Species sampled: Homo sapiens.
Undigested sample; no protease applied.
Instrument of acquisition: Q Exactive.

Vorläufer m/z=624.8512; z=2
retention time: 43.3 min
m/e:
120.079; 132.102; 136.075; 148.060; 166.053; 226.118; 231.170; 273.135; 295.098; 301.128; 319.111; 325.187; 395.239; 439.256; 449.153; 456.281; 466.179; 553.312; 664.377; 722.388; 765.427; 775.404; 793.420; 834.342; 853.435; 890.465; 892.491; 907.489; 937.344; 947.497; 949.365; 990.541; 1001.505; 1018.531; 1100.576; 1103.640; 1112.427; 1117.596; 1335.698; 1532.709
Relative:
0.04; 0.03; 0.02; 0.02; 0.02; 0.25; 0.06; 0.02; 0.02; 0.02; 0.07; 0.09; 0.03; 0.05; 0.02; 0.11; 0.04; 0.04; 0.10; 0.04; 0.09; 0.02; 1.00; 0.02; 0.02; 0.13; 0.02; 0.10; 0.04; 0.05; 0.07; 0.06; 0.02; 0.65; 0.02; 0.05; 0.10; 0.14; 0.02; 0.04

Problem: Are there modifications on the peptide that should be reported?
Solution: None to report.

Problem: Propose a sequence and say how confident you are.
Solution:
1) APREPLEPQVL (prob. 0.99)

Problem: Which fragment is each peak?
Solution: 132.102 y1; 226.118 PQ internal; 231.170 y2; 325.187 PQV internal; 439.256 y4-NH3; 456.281 y4; 664.377 b6; 765.427 a7; 775.404 b7-H2O; 793.420 b7; 890.465 b8; 990.541 a9; 1001.505 b9-NH3; 1018.531 b9; 1100.576 b10-NH3; 1117.596 b10

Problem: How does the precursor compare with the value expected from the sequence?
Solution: Since the calculated m/z is 624.8510, the error works out to +0.4 ppm.

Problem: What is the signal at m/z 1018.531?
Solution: m/z 1018.531 is due to b9, that is, the first 9 residues (APREPLEPQ), charge 1+.

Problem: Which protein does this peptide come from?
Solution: Disintegrin and metalloproteinase domain-containing protein 15 (ADAM15, Q13444), residues 39 to 49.